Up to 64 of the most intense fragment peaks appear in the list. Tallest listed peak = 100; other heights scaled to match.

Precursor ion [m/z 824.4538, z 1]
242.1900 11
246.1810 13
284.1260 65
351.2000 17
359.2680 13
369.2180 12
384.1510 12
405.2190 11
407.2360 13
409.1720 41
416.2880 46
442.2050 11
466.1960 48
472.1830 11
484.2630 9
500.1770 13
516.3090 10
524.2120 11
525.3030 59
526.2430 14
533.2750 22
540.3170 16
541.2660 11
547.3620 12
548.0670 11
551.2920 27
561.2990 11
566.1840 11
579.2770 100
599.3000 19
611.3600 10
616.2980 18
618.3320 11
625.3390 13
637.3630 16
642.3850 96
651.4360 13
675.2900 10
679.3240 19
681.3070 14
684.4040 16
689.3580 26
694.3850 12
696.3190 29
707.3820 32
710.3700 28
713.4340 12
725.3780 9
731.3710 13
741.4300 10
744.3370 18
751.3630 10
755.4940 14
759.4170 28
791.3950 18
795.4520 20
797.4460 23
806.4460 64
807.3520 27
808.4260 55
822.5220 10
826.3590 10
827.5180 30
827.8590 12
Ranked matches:
1. [Gln->pyro-Glu]-QAPEGLKV: 99%
Calculated mass: 823.4440 Da | Precursor mass error: +3.1 ppm | Bond coverage: 6 of 7 | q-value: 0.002 | Neutral mass: 823.447 Da | Residues the ladder does not order: P3-E4
Interpreted peaks: 246.1810 [y2+], 284.1260 [internal-PEG], 359.2680 [y3+], 409.1720 [b4+], 416.2880 [y4+], 466.1960 [b5+], 525.3030 [internal-PEGLK], 551.2920 [a6+], 579.2770 [b6+], 642.3850 [y6+], 689.3580 [b7-H2O+], 707.3820 [b7+], 713.4340 [y7+], 806.4460 [p-H2O+]

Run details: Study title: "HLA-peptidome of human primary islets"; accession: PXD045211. Sample species: Homo sapiens. Islets lysed by bead beating in IGEPAL buffer; HLA-I complexes immunoprecipitated with W6/32 beads, peptides acid-eluted, 5 kDa filtered, C18 cleaned; nanoElute Aurora C18 60 min gradient on timsTOF SCP, DDA-PASEF. Recorded for this sample: material: pancreatic islets; clinical group: non-diabetic donor; treatment: none (untreated); extract: HLA class I-bound peptides (W6/32 immunoprecipitation). Peptides analyzed as is, no protease digest. Spectra from timsTOF SCP.